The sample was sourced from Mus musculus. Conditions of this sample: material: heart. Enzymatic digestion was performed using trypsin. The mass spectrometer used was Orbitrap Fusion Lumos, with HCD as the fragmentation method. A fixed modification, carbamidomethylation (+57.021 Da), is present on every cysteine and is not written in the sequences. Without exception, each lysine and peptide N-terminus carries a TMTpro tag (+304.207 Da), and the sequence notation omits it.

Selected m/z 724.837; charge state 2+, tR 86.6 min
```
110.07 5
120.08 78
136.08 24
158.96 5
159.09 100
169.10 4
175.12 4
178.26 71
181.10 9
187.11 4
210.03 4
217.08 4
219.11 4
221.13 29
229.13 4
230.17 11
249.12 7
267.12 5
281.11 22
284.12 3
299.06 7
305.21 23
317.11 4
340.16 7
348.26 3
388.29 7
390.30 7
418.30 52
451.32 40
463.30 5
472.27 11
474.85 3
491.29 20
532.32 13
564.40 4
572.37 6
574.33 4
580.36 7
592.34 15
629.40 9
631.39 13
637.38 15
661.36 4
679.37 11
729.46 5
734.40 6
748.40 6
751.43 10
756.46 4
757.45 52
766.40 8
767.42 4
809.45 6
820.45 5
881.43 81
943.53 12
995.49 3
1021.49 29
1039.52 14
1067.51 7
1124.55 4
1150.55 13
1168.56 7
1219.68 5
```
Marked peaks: y2 = 281.11; b1 = 491.29; b2 = 592.34; b3 = 679.37; b4 = 766.40; b5 = 881.43; b6 = 1067.51; b7 = 1168.56; b2-H2O = 574.33; b3-H2O = 661.36; b4-H2O = 748.40; b7-H2O = 1150.55; a1 = 463.30; a6 = 1039.52; imm F = 120.08; imm W = 159.09; intact tag = 305.21
Peptide: WTSSDWTFD (confidence 99%)
PTMs: only the fixed ones; Formula: C61[13C]7H90N12[15N]2O21; Calculated mass: 1447.6581 Da; Backbone bonds with an ion: 7 of 8; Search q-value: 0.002; Protein match: Kynurenine--oxoglutarate transaminase 3 (Kyat3, Q71RI9); Protein positions: 189-197; Species: Mus musculus; Precursor neutral mass: 1447.659 Da